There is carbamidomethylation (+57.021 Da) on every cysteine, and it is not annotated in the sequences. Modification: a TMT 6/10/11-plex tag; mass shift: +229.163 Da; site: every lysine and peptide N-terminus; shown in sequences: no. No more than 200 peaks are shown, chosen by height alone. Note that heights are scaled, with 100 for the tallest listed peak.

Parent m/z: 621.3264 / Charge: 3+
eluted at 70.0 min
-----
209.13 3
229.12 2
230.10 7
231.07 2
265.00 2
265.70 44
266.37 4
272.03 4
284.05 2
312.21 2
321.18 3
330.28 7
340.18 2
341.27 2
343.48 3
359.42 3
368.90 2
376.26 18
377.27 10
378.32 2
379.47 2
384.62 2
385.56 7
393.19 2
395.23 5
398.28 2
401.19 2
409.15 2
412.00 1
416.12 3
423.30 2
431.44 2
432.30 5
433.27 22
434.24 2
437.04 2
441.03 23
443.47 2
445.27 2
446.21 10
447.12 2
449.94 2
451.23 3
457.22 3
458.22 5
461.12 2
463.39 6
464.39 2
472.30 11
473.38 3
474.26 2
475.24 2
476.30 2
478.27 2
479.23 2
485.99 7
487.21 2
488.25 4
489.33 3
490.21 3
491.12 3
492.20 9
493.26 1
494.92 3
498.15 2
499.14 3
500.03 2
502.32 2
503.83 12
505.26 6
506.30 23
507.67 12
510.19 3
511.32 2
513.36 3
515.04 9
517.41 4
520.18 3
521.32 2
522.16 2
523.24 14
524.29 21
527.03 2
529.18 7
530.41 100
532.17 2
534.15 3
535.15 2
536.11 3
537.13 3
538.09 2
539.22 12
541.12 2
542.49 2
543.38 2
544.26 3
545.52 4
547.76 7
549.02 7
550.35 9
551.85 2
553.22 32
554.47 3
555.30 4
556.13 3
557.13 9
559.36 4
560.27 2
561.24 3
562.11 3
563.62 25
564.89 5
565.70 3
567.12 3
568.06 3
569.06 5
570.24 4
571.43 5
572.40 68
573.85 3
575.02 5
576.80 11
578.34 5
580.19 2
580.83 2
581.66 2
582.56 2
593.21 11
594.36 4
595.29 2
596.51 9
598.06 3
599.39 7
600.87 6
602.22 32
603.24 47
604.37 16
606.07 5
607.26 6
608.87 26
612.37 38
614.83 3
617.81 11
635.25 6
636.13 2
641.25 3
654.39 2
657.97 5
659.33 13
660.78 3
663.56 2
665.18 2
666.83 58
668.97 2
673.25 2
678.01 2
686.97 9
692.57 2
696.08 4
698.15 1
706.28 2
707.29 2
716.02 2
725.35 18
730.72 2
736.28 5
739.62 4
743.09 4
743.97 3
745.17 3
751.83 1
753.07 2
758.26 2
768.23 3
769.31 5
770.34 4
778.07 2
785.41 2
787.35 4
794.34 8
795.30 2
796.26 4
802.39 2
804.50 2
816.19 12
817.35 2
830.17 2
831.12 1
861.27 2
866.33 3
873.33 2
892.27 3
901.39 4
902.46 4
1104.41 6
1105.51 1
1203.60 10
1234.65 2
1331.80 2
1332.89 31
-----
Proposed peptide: LEGPVS(ph)PDVEPGK (near certain, 99%)
Modified residues: phosphorylation on S6 | Precursor mass error: -3.6 ppm | Bond coverage: 7 of 12 | Protein: Histone-lysine N-methyltransferase 2D (KMT2D, O14686) | Species: Homo sapiens | Observed mass: 1860.957 Da | Stretches of unproven order: L1-E2, G3-V5, S6-D8
Peak assignments: 376.26 [y1], 433.27 [y2], 530.41 [y3], 265.70 [y3^2+], 659.33 [y4], 472.30 [b2], 725.35 [b5], 1104.41 [b8], 1203.60 [b9], 602.22 [b9^2+], 666.83 [b10^2+], 686.97 [y11-18^2+], 794.34 [b6-98], 446.21 [b7-98^2+], 503.83 [b8-98^2+], 593.21 [b9-18^2+], 1234.65 [b10-98], 617.81 [b10-98^2+], 553.22 [b8^2+ or b9-98^2+], 434.24 [y2 isotope], 473.38 [b2 isotope], 795.30 [b6-98 isotope]

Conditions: Sample organism: Homo sapiens. Sample details: strain: HEK293T; material: cells; extract: phosphopeptide enrichment (Fe-NTA); fraction: 3. The enzyme used for digestion was trypsin. How were the spectra acquired? On Orbitrap Fusion Lumos, using CID. Fragment m/z values are accurate only to about 0.5.